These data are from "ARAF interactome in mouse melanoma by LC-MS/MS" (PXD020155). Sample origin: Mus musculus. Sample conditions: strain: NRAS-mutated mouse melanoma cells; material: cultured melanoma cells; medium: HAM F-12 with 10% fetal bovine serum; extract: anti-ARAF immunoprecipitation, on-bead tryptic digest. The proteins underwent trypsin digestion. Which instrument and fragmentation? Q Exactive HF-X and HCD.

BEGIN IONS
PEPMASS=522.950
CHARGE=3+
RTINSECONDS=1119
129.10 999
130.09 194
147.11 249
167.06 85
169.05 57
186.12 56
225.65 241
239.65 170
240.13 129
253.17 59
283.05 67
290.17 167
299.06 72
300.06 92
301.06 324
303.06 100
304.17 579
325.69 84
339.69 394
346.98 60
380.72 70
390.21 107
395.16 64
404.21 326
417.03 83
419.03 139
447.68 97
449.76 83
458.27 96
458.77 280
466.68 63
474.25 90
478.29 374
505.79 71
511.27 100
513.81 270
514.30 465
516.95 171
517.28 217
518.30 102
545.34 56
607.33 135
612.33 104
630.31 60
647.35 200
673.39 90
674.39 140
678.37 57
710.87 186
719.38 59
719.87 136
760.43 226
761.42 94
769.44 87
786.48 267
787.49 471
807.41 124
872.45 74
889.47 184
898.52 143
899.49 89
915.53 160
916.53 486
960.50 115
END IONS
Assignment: IRAHEAELERTNK
Estimated confidence: 99%
Modified residues: none; Chemical formula: C65H111N23O22; Calculated mass: 1565.8274 Da; Intensity explained: 47%; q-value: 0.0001; Order not fixed by the main ion series: I1-H4, R10-N12
Fragment annotation:
- y1-H2O+, 129.10
- y1-NH3+, 130.09
- y1+, 147.11
- b4++, 239.65
- b2-NH3+, 253.17
- b5++, 304.17
- b6++, 339.69
- y6++, 380.72
- b7++, 404.21
- b4+, 478.29
- p-H2O+++, 516.95
- p-NH3+++, 517.28
- y4+, 518.30
- b5+, 607.33
- y5-NH3+, 630.31
- y5+, 647.35
- b6+, 678.37
- b12++, 710.87
- y6+, 760.43
- b7+, 807.41
- y7-NH3+, 872.45
- y7+, 889.47
- y8+, 960.50